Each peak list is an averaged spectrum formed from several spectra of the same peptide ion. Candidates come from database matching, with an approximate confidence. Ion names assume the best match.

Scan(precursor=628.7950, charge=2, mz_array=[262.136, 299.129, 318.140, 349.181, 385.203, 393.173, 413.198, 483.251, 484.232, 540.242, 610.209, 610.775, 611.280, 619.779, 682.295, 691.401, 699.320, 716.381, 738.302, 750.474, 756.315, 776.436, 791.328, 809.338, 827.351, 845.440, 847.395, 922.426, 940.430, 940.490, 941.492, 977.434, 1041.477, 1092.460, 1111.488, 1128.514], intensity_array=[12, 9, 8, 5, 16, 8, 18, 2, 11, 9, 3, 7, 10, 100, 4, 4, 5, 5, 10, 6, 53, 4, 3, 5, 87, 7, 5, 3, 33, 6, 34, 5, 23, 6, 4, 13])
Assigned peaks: 619.779 precursor-H2O^2 | 827.351 y7 | 756.315 y6 | 940.430 y8 | 1041.477 y9 | 413.198 b4-NH3 | 1128.514 y10 | 262.136 y2 | 484.232 b5-NH3 | 738.302 y6-H2O | 299.129 b3-H2O | 540.242 y4 | 393.173 y3 | 1092.460 b10-H2O | 977.434 b9-H2O | 699.320 b7-H2O | 809.338 y7-H2O | 1111.488 y10-NH3 | 922.426 y8-H2O | 483.251 b5-H2O
Candidate: QSTLAESFMDK (99%)
Calculated mass: 1255.5755 Da
From protein: Sulfite reductase [ferredoxin], chloroplastic (SIR, O23813)
Location: 572-582
Organism: Zea mays

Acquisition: The material is from Zea mays. Note that fragmentation was by CID.